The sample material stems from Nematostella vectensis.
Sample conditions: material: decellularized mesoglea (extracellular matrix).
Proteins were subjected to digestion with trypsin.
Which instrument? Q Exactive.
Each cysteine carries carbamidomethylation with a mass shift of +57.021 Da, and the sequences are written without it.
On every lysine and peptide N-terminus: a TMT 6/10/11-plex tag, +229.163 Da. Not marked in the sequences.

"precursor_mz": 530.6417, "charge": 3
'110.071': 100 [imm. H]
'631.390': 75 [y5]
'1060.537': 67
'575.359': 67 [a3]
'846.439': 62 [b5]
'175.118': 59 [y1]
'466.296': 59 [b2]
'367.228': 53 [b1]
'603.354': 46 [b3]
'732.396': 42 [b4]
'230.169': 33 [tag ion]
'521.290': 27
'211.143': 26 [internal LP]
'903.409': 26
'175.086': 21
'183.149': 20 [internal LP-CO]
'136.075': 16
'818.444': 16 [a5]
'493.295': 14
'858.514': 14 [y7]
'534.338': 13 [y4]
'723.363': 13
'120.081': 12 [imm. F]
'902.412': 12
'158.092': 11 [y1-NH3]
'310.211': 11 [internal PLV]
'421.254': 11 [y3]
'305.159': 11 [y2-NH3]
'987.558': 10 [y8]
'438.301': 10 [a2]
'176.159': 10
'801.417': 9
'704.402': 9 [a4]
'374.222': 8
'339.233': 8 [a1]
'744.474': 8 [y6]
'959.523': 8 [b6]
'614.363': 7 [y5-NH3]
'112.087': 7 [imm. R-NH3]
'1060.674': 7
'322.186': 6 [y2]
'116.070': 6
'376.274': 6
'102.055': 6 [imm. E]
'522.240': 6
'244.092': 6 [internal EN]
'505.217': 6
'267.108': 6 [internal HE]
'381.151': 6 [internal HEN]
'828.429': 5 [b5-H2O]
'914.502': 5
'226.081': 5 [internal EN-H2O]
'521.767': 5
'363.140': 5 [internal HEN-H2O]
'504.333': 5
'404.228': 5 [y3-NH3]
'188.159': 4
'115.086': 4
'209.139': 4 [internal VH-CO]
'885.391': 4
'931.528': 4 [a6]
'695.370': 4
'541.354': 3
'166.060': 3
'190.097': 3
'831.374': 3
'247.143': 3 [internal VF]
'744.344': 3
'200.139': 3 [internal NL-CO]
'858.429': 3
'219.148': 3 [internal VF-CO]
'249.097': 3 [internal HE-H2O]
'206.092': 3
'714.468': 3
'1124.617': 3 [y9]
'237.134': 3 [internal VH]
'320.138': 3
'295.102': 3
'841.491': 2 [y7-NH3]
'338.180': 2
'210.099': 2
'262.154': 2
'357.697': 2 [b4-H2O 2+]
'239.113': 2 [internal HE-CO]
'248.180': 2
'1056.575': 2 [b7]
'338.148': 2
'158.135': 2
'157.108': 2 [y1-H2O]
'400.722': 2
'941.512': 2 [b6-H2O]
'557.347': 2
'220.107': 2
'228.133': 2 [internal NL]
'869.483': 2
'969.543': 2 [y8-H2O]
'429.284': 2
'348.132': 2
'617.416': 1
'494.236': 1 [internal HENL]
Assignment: HVHENLPLVFR
Confidence: 99%
Mods: only the fixed ones
Elemental formula: C71[13C]4H117N20[15N]O17
Calculated monoisotopic mass: 1588.9041 Da
Intensity explained: 73%
Bonds covered: 10 of 10
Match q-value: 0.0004
Source protein: JmjC domain-containing protein (NEMVEDRAFT_v1g248390, A7T0R8)
Location: 32-42
Observed mass: 1588.903 Da